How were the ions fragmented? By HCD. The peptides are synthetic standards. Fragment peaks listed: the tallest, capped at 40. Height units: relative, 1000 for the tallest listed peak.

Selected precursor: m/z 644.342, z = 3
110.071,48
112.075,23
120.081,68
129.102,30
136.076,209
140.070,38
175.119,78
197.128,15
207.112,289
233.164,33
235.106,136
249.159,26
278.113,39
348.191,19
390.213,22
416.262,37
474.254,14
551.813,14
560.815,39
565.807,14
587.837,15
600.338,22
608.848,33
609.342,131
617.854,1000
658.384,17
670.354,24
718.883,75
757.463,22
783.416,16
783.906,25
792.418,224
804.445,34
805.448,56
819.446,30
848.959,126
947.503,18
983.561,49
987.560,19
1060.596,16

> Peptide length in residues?
Its length is 16 residues.

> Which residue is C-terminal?
Arginine, written R.

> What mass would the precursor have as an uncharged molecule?
1930.004 Da, which is the difference m/z − 1.00728 multiplied by 3.

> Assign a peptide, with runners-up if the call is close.
AYIFSDPHSRVLEQLR
Conf.: secure, 99%

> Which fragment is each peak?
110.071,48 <immonium H>
112.075,23 <?>
120.081,68 <immonium F>
129.102,30 <?>
136.076,209 <immonium Y>
140.070,38 <?>
175.119,78 <y1>
197.128,15 <?>
207.112,289 <a2>
233.164,33 <?>
235.106,136 <b2>
249.159,26 <?>
278.113,39 <?>
348.191,19 <b3>
390.213,22 <?>
416.262,37 <y3>
474.254,14 <?>
551.813,14 <?>
560.815,39 <y9-NH3²⁺>
565.807,14 <?>
587.837,15 <?>
600.338,22 <?>
608.848,33 <y10-H2O²⁺>
609.342,131 <y10-NH3²⁺>
617.854,1000 <y10²⁺>
658.384,17 <y5>
670.354,24 <?>
718.883,75 <y12²⁺>
757.463,22 <y6>
783.416,16 <y13-H2O²⁺>
783.906,25 <y13-NH3²⁺>
792.418,224 <y13²⁺>
804.445,34 <?>
805.448,56 <?>
819.446,30 <?>
848.959,126 <y14²⁺>
947.503,18 <?>
983.561,49 <y8-NH3>
987.560,19 <?>
1060.596,16 <?>

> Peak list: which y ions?
y1, y3, y5, y6, y10, y12, y13 and y14.

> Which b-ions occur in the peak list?
b2 and b3.

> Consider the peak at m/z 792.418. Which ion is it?
What appears at m/z 792.418 is y13²⁺, namely the last 13 residues (FSDPHSRVLEQLR), charge 2+.